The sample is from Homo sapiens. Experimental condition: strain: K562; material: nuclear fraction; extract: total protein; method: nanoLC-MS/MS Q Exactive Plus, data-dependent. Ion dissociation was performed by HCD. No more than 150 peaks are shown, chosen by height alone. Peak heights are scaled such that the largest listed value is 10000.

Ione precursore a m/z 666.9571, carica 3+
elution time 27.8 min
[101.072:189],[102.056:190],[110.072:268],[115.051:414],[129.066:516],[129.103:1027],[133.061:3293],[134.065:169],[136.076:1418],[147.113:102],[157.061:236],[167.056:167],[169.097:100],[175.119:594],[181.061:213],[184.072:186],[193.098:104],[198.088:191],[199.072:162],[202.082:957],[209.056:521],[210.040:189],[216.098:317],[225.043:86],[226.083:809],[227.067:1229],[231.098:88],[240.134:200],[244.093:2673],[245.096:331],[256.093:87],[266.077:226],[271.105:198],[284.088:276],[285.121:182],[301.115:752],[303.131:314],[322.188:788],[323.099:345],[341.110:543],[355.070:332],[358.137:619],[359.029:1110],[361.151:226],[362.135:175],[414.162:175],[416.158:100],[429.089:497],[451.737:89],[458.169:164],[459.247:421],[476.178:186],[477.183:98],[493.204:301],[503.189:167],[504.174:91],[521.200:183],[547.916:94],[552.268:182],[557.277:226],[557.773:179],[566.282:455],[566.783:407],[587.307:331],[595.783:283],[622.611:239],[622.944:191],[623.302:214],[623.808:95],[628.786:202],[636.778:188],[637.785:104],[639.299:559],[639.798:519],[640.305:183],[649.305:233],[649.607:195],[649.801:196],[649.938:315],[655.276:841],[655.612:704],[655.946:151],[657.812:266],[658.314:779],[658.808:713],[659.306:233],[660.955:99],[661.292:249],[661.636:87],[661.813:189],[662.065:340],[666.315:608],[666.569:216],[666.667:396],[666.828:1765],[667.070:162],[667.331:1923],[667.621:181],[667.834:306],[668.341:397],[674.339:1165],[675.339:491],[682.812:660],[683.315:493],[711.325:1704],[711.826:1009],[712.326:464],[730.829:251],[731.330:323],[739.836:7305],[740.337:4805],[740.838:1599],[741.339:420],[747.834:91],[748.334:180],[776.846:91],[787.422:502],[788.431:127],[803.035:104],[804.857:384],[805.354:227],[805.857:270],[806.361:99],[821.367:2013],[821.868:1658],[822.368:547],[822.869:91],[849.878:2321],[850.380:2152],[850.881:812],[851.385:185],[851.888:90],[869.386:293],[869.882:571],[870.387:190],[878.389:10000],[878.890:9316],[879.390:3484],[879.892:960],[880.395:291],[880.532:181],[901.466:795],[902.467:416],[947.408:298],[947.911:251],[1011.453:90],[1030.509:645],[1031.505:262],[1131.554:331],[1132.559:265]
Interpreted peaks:
322.188 → y2
552.268 → y10++
595.783 → y11++
639.299 → y12++
682.812 → y13++
711.325 → y14++
739.836 → y15++
821.367 → y16++
849.878 → y17++
878.389 → y18++
244.093 → b2
301.115 → b3
358.137 → b4
521.200 → b5
730.829 → y15-H2O++
869.386 → y18-H2O++
869.882 → y18-NH3++
226.083 → b2-H2O
227.067 → b2-NH3
284.088 → b3-NH3
341.110 → b4-NH3
503.189 → b5-H2O
504.174 → b5-NH3
216.098 → a2
493.204 → a5
660.955 → p-H2O+++
115.051 → int(GG)
184.072 → int(GGS-H2O)
202.082 → int(GGS)
136.076 → immonium Y
245.096 → b2 M+1
639.798 → y12++ M+1
640.305 → y12++ M+2
683.315 → y13++ M+1
711.826 → y14++ M+1
712.326 → y14++ M+2
731.330 → y15-H2O++ M+1
740.337 → y15++ M+1
740.838 → y15++ M+2
741.339 → y15++ M+3
821.868 → y16++ M+1
822.368 → y16++ M+2
822.869 → y16++ M+3
850.380 → y17++ M+1
850.881 → y17++ M+2
851.385 → y17++ M+3
870.387 → y18-NH3++ M+1
878.890 → y18++ M+1
879.390 → y18++ M+2
879.892 → y18++ M+3
Ranking:
  NQ(+0.98)GGYGGSSSSSSYGSGRRF [55%]
  N(+0.98)QGGYGGSSSSSSYGSGRRF [45%]
The fragments leave the site open.
Observed mass: 1997.849 Da